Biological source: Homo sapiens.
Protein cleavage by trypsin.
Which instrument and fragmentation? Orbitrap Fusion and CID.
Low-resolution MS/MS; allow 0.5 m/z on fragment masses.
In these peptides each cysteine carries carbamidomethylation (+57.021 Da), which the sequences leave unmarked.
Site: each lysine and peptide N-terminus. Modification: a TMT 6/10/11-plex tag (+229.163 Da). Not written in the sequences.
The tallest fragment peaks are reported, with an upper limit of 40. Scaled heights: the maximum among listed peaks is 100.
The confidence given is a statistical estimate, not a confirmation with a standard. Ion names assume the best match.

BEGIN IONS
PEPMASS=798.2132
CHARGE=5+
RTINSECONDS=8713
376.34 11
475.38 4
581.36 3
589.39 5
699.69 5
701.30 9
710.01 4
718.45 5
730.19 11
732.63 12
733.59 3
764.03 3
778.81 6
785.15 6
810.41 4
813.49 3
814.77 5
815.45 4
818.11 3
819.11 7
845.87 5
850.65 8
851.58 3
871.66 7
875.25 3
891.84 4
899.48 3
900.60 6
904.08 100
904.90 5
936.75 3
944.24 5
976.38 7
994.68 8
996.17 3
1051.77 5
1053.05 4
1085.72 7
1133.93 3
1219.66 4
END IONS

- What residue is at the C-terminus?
  K, that is, lysine.

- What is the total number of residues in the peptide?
  27 residues long.

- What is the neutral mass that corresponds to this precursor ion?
  3986.030 Da; that is (m/z − 1.00728) times 5.

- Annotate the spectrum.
  376.34 -> y1, 701.30 -> b4, 994.68 -> b14++, 871.66 -> b12++, 819.11 -> y10++, 900.60 -> y11++, 718.45 -> y4, 589.39 -> y3, 710.01 -> y8++, 475.38 -> y2, 1219.66 -> b18++, 813.49 -> y5-H2O

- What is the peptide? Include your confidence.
  RAEDYPIDLYYLMDLSYSMKDDLENVK
P(correct): 99%
Also possible: none

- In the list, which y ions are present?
  y1, y2, y3, y4, y8, y10 and y11.

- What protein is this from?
  Integrin beta-1 (ITGB1, P05556), residues 137 to 163.

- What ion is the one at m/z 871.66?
  The peak at m/z 871.66 comes from b12++, that is, the first 12 residues (RAEDYPIDLYYL), charge 2+.

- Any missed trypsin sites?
  2 found, after R1 and K20.